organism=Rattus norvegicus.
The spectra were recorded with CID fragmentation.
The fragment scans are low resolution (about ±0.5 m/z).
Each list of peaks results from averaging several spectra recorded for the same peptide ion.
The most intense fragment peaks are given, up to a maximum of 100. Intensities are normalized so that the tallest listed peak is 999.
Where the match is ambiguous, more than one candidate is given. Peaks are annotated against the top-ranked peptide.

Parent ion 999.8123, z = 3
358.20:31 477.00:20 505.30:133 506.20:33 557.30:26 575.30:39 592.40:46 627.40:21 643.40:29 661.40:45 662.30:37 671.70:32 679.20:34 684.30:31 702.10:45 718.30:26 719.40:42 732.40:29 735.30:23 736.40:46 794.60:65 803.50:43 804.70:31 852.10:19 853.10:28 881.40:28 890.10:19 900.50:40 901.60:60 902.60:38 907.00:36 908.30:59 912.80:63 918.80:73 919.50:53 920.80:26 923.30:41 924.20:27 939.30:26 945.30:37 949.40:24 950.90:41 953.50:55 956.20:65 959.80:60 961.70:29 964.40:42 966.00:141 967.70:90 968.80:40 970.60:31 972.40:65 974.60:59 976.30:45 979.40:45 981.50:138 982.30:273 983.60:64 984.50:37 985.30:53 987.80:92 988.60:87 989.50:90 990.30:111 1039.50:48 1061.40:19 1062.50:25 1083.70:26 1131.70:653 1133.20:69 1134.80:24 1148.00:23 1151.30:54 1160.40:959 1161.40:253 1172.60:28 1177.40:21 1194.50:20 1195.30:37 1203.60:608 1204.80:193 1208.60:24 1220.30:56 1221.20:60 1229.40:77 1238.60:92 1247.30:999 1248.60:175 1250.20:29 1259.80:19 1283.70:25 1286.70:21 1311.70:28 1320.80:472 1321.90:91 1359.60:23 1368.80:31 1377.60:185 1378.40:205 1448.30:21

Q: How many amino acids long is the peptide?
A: 29 amino acid residues.

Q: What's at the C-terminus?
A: It is lysine (K).

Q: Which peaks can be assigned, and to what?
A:
y6: 732.40
y7 +A: 803.50
y9 +AL: 987.80
y11 +NA: 1172.60
y16++: 794.60
y18++ +TI: 901.60
y19++ +E: 966.00
y22++ +PSF: 1131.70
y23++ +G: 1160.40
y24++ +S: 1203.60
y25++ +S: 1247.30
y26++ +F: 1320.80
y27++ +N: 1377.60
b3 +NEN: 358.20
b4 +F: 505.30
b6 +SS: 679.20
b7 +G: 736.40
b7-H2O: 718.30
y25-NH3++ or y25-H2O++: 1238.60
b4 isotope: 506.20

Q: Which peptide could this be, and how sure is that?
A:
- NENFSSGPSFETISASGLNAALAHYSPTK, probability 0.99

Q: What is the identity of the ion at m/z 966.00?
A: What appears at m/z 966.00 is y19++, namely the last 19 residues (ETISASGLNAALAHYSPTK), charge 2+.

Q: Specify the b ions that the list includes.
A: b3, b4, b6 and b7.

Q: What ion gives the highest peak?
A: m/z 1247.30 is labelled y25++, which refers to the last 25 residues (SSGPSFETISASGLNAALAHYSPTK), charge 2+.